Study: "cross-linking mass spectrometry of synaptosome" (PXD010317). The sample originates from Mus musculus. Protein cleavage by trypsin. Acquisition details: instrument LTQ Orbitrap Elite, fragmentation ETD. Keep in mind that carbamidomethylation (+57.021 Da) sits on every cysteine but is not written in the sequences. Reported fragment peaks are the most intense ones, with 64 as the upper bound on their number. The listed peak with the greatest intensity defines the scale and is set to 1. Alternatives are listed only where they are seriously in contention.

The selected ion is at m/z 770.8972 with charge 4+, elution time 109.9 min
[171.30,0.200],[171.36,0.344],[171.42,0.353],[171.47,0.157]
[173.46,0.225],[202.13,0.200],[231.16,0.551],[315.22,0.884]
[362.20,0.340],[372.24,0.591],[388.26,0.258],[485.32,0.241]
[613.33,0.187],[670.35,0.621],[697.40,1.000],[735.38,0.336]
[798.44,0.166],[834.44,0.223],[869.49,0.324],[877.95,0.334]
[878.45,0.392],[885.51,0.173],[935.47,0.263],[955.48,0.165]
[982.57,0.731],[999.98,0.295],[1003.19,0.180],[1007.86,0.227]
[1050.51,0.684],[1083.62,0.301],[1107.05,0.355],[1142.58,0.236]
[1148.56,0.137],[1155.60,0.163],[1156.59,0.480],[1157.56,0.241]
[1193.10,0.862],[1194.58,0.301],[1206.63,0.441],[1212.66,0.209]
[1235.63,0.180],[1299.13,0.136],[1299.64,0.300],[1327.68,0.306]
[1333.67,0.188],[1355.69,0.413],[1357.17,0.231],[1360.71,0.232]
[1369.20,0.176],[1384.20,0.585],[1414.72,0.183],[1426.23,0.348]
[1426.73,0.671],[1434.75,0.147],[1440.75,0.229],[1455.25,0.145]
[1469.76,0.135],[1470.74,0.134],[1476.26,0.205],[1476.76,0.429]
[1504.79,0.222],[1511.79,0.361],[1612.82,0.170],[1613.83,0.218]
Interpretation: GRMGPPGRESVSLAGTPSDETLATDPLGLAK (very strong)
Mods: none
Elemental formula: C130H218N38O46S
Calculated monoisotopic mass: 3079.5608 Da
Matched intensity: 75%
Backbone bonds with an ion: 19 of 30
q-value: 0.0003
From protein: Liprin-alpha-3 (Ppfia3, P60469)
Residues the ladder does not order: G4-P6, R8-G15, T16-P17, D25-P26
Interpreted peaks: z7 (697.40) | z3 (315.22) | c24^2 (1193.10) | z10 (982.57) | c21^2 (1050.51) | z29^2+i (1426.73) | c7 (670.35) | z4 (372.24) | c28^2 (1384.20) | c2 (231.16) | z24^2 (1206.63) | c30^2+i (1476.76) | c27^2 (1355.69) | c18^2+i (878.45) | c22^2 (1107.05) | z29^2 (1426.23) | c3 (362.20) | c15^2 (735.38) | c18^2 (877.95) | z9 (869.49) | z13 (1327.68) | z11 (1083.62) | c26^2+i (1299.64) | c20^2 (999.98) | c19^2 (935.47) | y4 (388.26) | z5 (485.32) | c23^2 (1142.58) | z28^2 (1360.71) | c17^2 (834.44) | z16+H (1613.83) | z12 (1212.66) | c30^2 (1476.26) | z2 (202.13) | c6 (613.33) | z14 (1414.72) | z30^3 (1003.19) | z16 (1612.82) | z8 (798.44) | c26^2 (1299.13) | c15 (1469.76)